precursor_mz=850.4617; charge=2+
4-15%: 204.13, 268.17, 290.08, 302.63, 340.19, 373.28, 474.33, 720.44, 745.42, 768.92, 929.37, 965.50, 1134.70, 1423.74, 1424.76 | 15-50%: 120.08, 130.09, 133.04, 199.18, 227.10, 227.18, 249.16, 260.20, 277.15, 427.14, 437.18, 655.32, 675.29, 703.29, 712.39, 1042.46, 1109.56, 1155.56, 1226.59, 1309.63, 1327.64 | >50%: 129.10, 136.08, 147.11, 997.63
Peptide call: YLC[Carbamidomethyl]EHPEILATLLK
Confidence: 0.99
Modified residues: carbamidomethylation on C3; Chemical formula: C78H126N18O22S; Theoretical neutral mass: 1698.9015 Da; Error: +4.3 ppm; Bond coverage: 12 of 13; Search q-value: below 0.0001; From protein: Calcium binding protein 39 (EmuJ_000203600, A0A087W0P8); Protein's organism: Echinococcus multilocularis
Assigned peaks:
  129.10 y(1)-H2O
  130.09 y(1)-NH3
  133.04 imm C(cam)
  136.08 imm Y
  147.11 y(1)
  199.18 internal-IL-CO
  227.10 internal-PE
  227.18 internal-IL
  249.16 a(2)
  260.20 y(2)
  277.15 b(2)
  290.08 internal-C[Carbamidomethyl]E
  340.19 internal-PEI
  373.28 y(3)
  427.14 internal-C[Carbamidomethyl]EH
  437.18 b(3)
  474.33 y(4)
  655.32 b(11)-H2O++
  675.29 a(5)
  703.29 b(5)
  712.39 y(12)++
  768.92 y(13)++
  929.37 b(7)
  997.63 y(9)
  1042.46 b(8)
  1134.70 y(10)
  1155.56 b(9)
  1226.59 b(10)
  1309.63 b(11)-H2O
  1327.64 b(11)
  1423.74 y(12)

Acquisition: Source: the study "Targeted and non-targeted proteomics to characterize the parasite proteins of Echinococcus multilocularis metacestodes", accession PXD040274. In terms of species, the sample is from Echinococcus multilocularis. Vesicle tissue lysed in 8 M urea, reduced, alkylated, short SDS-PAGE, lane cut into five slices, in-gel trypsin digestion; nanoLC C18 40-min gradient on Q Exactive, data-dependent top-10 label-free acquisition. Recorded for this sample: material: metacestode vesicle tissue; method: nanoLC C18, Q Exactive, data-dependent label-free. enzyme=trypsin. Which fragmentation method? HCD.